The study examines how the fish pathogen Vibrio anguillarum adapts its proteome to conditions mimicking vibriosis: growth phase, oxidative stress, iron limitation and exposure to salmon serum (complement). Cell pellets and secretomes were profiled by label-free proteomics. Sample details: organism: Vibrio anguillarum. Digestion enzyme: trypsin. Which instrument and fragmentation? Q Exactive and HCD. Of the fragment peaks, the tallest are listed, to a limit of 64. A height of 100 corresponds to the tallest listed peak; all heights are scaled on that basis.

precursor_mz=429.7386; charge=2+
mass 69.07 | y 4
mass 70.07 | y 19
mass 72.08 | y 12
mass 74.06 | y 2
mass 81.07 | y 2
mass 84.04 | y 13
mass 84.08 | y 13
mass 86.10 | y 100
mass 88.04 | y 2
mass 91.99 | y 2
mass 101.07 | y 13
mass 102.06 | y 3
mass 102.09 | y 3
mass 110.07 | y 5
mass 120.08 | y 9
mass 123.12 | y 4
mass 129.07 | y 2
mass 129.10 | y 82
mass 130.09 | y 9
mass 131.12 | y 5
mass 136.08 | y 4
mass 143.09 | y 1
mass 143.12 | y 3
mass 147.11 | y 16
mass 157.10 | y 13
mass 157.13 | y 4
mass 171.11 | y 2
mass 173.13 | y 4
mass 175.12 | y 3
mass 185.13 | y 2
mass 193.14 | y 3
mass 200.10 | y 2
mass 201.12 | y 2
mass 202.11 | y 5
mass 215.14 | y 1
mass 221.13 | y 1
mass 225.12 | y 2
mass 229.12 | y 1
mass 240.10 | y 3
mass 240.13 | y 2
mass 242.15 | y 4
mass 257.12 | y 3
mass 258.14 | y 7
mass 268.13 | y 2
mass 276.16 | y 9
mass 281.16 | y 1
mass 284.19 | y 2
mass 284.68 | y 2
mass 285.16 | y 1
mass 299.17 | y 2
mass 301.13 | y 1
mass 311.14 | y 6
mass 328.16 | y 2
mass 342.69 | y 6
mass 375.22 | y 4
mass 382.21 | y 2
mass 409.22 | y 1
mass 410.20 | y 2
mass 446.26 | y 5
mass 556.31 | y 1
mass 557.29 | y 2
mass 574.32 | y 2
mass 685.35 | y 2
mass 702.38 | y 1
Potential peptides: {"(carb)-IQQAVEK": 0.90}
Modifications: carbamylation on the N-terminus
Error: +2.3 ppm
Share of listed intensity explained: 74%
Peak annotations: y1+ +K at 147.11; y2+ +E at 276.16; y3+ +V at 375.22; y4+ +A at 446.26; y5+ +Q at 574.32; y6+ +Q at 702.38; b1+ +(carb)-I at 157.10; b2+ +Q at 285.16; y1-NH3+ at 130.09; y2-H2O+ at 258.14; y5-H2O+ at 556.31; y5-NH3+ at 557.29; y6-NH3+ at 685.35; y6-H2O++ at 342.69; b2-NH3+ at 268.13; a1+ at 129.10; internal-AV-CO at 143.12; internal-AV at 171.11; internal-QA at 200.10; internal-VE-CO at 201.12; internal-VE at 229.12; internal-QQ at 257.12; internal-QAV at 299.17; internal-QQA at 328.16; immonium V at 72.08; immonium E-H2O at 84.04; immonium K-NH3 at 84.08; immonium L/I at 86.10; immonium Q at 101.07; immonium E at 102.06